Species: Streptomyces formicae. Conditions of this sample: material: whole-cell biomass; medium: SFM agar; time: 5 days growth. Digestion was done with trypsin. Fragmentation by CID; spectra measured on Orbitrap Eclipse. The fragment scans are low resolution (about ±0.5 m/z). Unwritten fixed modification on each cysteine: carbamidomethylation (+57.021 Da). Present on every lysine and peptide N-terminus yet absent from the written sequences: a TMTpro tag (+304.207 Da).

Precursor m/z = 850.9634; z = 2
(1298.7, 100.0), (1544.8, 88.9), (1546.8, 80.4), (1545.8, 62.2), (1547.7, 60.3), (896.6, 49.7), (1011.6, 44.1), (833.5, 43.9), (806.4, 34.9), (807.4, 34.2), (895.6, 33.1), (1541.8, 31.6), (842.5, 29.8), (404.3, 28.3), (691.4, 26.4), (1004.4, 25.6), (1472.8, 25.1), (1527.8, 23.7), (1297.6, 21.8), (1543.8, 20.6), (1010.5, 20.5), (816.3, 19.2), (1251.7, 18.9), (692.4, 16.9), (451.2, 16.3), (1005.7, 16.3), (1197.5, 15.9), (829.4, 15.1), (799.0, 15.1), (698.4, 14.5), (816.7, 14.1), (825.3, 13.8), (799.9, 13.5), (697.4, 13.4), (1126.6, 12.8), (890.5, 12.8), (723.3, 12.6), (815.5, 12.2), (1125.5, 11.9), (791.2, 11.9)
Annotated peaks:
y3 451.2
y5 697.4
y7 895.6
y8 1010.5
y9 1125.5
y11 1297.6
b1 404.3
b4 691.4
b5 806.4
b7 1004.4
Proposed peptide: VTADDVVFVFER (confidence 0.99)
Formula: C72[13C]7H122N16[15N]2O23; Monoisotopic mass: 1699.9106 Da; Precursor error: +1.0 ppm; Bond coverage: 6 of 11; Organism: Streptomyces formicae; Observed mass: 1699.912 Da